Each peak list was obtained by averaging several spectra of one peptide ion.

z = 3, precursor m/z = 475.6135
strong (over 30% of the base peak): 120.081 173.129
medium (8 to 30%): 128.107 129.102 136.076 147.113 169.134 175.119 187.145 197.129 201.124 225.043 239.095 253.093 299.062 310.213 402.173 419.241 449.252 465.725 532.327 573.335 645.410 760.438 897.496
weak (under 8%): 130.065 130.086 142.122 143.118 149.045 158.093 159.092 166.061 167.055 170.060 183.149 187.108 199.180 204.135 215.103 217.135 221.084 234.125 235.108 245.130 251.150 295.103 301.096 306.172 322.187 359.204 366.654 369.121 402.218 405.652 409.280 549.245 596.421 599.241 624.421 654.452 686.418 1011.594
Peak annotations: y(1) (175.119), y(2) (322.187), y(3) (419.241), y(4) (532.327), y(5) (645.410), y(6) (760.438), y(7) (897.496), y(7)^2 (449.252), b(2) (201.124), y(1)-17 (158.093), y(3)-17 (402.218), a(2) (173.129), internal PF-28 (217.135), internal PF (245.130), internal IH (251.150), internal HD (253.093), imm(F) (120.081)
Best hit: SIITIHDLLPFR
Confidence: 0.99
Modified residues: none
Molecular formula: C67H109N17O17
Calculated monoisotopic mass: 1423.8187 Da
Matched intensity: 52%
Bonds covered: 8 of 11
Order not fixed by the main ion series: S1-I2, I3-I5

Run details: The sample material stems from Escherichia coli. Note that fragmentation was by HCD.